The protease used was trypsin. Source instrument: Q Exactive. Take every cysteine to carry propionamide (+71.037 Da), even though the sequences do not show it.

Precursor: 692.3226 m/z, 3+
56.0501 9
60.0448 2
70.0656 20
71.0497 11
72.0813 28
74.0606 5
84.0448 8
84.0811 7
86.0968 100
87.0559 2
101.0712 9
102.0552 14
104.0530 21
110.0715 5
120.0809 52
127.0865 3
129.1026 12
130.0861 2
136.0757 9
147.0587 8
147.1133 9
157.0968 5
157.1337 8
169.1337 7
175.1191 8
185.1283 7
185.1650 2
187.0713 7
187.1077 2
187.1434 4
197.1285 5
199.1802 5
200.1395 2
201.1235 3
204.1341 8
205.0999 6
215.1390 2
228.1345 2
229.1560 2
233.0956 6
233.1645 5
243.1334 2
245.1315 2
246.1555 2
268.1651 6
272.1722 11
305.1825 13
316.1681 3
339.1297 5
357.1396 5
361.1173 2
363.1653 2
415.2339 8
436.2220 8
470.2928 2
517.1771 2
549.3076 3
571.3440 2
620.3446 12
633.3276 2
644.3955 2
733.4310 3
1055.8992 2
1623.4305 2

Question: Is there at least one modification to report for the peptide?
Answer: The answer is no.

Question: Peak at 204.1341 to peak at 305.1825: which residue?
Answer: The spacing comes out at 101.0484. That corresponds to threonine (T), residue mass 101.0477.

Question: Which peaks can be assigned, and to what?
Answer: imm(S) = 60.0448, y1 2+ = 74.0606, imm(K-NH3) = 84.0811, imm(L/I) = 86.0968, imm(M) = 104.0530, imm(F) = 120.0809, y1-H2O = 129.1026, y1-NH3 = 130.0861, y1 = 147.1133, internal LA-CO = 157.1337, internal LA = 185.1283, b2 = 187.0713, y2-NH3 = 187.1077, internal TI-CO = 187.1434, internal TI-H2O = 197.1285, y2 = 204.1341, internal TM-CO = 205.0999, internal TI = 215.1390, internal TM = 233.0956, internal LM = 245.1315, y3 = 305.1825, internal ALM = 316.1681, b3 = 361.1173, y4 = 436.2220, y5 = 549.3076, y6 = 620.3446, y7 = 733.4310

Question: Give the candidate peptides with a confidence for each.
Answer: ADCTITMADSDFLALMTGK
Estimated confidence: 99%
Not ruled out: n/a

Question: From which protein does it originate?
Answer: Sterol carrier protein 2 (SCP2, P22307), residues 493 to 511.

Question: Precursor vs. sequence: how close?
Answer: Theoretical m/z = 692.3213, thus error = +1.9 ppm.